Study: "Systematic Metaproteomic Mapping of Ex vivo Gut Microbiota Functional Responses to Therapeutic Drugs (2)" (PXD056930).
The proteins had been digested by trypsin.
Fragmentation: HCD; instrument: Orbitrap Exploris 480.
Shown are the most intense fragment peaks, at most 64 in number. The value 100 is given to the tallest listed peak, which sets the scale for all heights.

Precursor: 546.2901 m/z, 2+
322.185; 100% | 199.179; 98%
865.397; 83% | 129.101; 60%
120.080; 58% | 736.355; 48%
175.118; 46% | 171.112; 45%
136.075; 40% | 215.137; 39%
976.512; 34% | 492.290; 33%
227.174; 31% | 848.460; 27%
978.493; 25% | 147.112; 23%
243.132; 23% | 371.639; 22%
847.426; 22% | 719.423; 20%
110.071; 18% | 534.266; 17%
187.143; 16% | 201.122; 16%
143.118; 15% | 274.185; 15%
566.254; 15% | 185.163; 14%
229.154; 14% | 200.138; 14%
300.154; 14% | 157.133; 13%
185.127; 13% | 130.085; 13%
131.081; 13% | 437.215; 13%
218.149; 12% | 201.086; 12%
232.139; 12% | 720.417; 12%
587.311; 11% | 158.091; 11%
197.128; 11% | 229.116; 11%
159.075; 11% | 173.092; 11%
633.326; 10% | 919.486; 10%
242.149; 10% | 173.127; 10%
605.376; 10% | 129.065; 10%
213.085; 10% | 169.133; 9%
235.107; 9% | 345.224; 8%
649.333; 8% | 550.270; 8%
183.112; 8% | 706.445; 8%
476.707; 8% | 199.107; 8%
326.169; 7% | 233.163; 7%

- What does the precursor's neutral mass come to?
  Taking the proton mass 1.00728 off the m/z and then multiplying by 2 gives 1090.566 Da.

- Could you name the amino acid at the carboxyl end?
  Arginine (R)

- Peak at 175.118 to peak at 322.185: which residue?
  The two peaks differ by 147.067; this matches phenylalanine (F), residue mass 147.068.

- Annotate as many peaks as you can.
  [(175.118, "y1 +R"), (322.185, "y2 +F"), (437.215, "y3 +D"), (566.254, "y4 +E"), (736.355, "y6 +GI"), (865.397, "y7 +E"), (978.493, "y8 +L"), (227.174, "b2 +LL"), (158.091, "y1-NH3"), (199.179, "a2"), (300.154, "internal LEG"), (120.080, "Imm-F")]

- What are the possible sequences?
  LLEGIEDFR
Assignment confidence: very high
Competing matches: n/a

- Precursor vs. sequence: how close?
  m/z calculated: 546.2902. Resulting error: -0.2 ppm.

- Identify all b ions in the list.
  b2.

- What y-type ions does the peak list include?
  y1, y2, y3, y4, y6, y7 and y8.

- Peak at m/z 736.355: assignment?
  m/z: 736.355 | Ion: y6 | Description: the last 6 residues (GIEDFR), charge 1+